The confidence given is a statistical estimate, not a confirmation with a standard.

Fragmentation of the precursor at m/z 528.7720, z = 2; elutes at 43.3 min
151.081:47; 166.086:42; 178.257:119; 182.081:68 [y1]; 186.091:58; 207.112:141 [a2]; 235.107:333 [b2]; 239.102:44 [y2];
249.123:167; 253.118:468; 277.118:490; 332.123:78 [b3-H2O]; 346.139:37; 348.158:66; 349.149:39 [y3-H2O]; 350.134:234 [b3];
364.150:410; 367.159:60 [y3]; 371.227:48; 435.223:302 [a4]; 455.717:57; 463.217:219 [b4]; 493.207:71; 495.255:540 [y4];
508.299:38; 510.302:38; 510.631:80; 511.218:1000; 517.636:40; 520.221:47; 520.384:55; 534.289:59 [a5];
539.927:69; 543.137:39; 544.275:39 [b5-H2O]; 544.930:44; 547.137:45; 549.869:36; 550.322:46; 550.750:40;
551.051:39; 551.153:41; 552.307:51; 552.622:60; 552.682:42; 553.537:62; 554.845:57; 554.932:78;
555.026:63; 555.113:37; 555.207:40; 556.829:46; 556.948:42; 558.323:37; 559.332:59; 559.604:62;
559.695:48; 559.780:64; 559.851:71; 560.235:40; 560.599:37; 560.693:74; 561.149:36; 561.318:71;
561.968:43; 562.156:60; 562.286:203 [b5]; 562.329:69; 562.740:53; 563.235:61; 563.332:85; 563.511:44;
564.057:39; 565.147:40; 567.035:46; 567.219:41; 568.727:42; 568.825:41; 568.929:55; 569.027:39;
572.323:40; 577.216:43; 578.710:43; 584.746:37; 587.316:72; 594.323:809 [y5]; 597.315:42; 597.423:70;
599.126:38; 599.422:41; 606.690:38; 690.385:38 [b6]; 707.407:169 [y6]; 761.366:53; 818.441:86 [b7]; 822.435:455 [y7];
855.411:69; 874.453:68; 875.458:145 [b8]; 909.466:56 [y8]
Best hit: FSDIVKQGY
ID confidence: very high
Molecular formula: C49H73N11O15
Monoisotopic mass: 1055.5288 Da
Explained intensity: 39%
Cleavages seen: 8 of 8
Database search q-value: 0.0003
Protein match: Docking protein 4 (DOK4, Q8TEW6)
Residues: 5-13
Protein's organism: Homo sapiens
Precursor neutral mass: 1055.529 Da
Order not fixed by the main ion series: none

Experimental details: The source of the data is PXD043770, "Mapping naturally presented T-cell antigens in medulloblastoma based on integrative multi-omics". The sample was sourced from Homo sapiens. The peptides under study were measured in the absence of a protease digestion step. Spectra were acquired by CID fragmentation; the instrument was Orbitrap Fusion Lumos.